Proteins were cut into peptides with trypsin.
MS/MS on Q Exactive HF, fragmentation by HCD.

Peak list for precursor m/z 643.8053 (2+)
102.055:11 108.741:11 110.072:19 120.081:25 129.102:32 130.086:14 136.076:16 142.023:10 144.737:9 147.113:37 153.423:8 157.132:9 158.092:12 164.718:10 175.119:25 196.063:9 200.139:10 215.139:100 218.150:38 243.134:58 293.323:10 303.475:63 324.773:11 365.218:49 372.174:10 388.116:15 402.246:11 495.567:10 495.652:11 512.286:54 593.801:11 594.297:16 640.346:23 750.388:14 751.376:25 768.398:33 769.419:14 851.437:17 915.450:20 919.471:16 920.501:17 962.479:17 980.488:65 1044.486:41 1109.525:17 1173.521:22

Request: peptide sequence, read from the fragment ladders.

A neutral mass of 1285.596 Da follows from the precursor at m/z 643.8053 with charge 2+.

y series, read from the C-terminus, beginning at water plus a proton (19.018):
y1 147.113: +128.095 = K
y2 218.150: +71.037 = A
y3 365.218: +147.068 = F
y4 512.286: +147.068 = F
y5 640.346: +128.060 = Q
y6 768.398: +128.052 = Q
y8 1044.486: +276.088 = a mass that would fit E + M(+15.99)
y9 1173.521: +129.035 = E
Step from the final y ion to the whole peptide (MH+): 113.08 = L/I

With a proton (1.007) as the starting point, the b ladder from the N-terminus reads:
b2 243.134: +242.127 = a mass that would fit E + L/I, or K + N
b3 372.174: +129.040 = E

From b 372.174, y 768.398 and the neutral mass: 147.04 = M(+15.99)

The match is LEEM[+15.9949]QQFFAK (calculated mass 1285.601 Da). Caveat: nothing in these steps tells L from I.

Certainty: confident
Peak annotations: 102.055 imm. E | 120.081 imm. F | 129.102 y1-H2O | 130.086 y1-NH3 | 147.113 y1 | 200.139 y2-H2O | 215.139 a2 | 218.150 y2 | 243.134 b2 | 365.218 y3 | 372.174 b3 | 512.286 y4 | 640.346 y5 | 751.376 y6-NH3 | 768.398 y6 | 851.437 y7-CH4SO | 980.488 y8-CH4SO | 1044.486 y8 | 1109.525 y9-CH4SO | 1173.521 y9